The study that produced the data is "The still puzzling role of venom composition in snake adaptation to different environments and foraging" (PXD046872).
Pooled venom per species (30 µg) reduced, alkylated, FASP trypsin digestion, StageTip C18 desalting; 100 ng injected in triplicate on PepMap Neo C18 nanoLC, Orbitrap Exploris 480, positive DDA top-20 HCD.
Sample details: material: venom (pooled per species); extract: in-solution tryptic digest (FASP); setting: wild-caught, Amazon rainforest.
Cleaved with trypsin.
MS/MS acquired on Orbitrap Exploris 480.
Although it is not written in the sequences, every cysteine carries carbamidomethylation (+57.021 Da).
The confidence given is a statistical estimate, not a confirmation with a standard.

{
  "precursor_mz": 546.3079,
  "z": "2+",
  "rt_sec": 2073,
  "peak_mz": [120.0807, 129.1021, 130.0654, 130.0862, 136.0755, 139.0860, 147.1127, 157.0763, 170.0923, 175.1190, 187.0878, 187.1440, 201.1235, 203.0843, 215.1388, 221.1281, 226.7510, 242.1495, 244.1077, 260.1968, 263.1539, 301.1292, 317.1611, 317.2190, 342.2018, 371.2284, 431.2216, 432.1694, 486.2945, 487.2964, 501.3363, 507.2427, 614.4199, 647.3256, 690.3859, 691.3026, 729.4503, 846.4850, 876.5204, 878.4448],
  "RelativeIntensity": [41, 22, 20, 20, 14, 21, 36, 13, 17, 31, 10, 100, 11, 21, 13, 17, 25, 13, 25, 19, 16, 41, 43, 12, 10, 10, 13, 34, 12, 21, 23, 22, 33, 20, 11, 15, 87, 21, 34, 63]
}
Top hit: GGTFDLLQIK 0.99
Modifications: none | Elemental formula: C50H82N12O15 | Monoisotopic mass: 1090.6023 Da | Mass error: -0.9 ppm | Share of listed intensity explained: 33% | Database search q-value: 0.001 | Specificity: one end was not made by the enzyme
Peak annotations: 120.0807 = imm F, 129.1021 = y1-H2O, 130.0862 = y1-NH3, 147.1127 = y1, 260.1968 = y2, 342.2018 = int DLL, 371.2284 = y3-NH3, 501.3363 = y4, 614.4199 = y5, 729.4503 = y6, 876.5204 = y7